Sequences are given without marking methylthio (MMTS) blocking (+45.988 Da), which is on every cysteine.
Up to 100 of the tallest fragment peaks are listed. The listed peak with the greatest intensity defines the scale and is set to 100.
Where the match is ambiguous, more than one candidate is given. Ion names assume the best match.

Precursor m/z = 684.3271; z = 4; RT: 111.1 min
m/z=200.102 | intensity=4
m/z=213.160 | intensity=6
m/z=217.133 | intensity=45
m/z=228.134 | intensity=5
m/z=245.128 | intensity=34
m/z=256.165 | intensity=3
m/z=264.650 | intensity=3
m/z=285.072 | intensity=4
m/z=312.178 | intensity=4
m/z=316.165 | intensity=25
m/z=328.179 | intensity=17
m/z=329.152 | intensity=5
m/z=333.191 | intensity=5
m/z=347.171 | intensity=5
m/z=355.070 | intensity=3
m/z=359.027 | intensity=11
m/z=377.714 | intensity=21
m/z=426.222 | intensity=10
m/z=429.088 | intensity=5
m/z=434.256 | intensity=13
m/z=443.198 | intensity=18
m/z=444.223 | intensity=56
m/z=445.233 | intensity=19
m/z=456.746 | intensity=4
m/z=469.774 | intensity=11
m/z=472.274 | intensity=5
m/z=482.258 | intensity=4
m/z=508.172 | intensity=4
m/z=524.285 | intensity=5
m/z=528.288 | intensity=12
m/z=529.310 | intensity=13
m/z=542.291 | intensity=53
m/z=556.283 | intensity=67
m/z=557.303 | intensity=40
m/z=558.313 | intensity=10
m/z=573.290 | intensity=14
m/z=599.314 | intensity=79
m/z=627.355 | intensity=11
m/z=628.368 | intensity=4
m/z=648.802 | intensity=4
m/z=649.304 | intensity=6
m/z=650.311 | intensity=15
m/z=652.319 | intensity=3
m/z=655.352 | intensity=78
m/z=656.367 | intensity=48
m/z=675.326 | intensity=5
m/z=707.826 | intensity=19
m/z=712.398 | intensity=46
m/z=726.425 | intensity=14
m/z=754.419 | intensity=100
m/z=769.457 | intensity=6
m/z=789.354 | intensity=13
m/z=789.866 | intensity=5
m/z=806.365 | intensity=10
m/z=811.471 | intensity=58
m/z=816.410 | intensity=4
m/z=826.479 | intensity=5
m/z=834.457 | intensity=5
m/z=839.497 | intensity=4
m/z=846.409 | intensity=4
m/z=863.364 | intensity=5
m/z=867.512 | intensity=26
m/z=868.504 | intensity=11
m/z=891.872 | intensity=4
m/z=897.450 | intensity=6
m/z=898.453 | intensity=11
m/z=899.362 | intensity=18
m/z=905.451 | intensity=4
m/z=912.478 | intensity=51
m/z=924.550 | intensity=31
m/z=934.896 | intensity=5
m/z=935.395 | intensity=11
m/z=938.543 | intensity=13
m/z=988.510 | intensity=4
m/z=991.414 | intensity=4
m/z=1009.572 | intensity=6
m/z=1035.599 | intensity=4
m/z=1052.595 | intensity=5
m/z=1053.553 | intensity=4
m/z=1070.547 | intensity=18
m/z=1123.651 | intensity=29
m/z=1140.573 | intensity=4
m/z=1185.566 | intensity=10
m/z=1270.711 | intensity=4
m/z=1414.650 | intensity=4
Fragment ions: 256.17 internal LAA | 312.18 y2 | 328.18 b6^2 | 329.15 b3 | 377.71 b7^2 | 426.22 y3 | 434.26 b8^2 | 443.20 b4 | 456.75 y7^2 | 469.77 b9^2 | 528.29 a5 | 556.28 b5 | 573.29 y4 | 627.36 a6 | 650.31 y11^2 | 652.32 b12-H2O^2 | 655.35 b6 | 726.43 a7 | 754.42 b7 | 863.36 y14^2 | 867.51 b8 | 912.48 y7 | 938.54 b9 | 1009.57 b10 | 1070.55 y9 | 1140.57 b11-H2O | 1185.57 y10
Candidate: RGDNIVVLAACYNNDGTPNKFNHR
Confidence: 0.99
Molecular formula: C115H180N38O36S2; Theoretical neutral mass: 2733.2864 Da; Mass error: -2.6 ppm; Matched intensity: 39%; Bonds covered: 15 of 23; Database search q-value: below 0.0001; Taxon: Saccharomyces cerevisiae

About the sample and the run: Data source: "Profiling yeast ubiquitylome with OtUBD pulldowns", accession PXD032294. Source species: Saccharomyces cerevisiae. The study tests an affinity resin built from a high-affinity ubiquitin-binding domain (OtUBD) for enriching ubiquitylated proteins from budding yeast lysates. One experiment compares OtUBD resin with a control resin under native and denaturing lysis. A second compares OtUBD-enriched ubiquitylomes of wild-type yeast with E3 ligase deletion strains (bre1Δ, pib1Δ) by label-free quantitation. The peptides come from proteins digested with trypsin. The spectra were recorded on Q Exactive.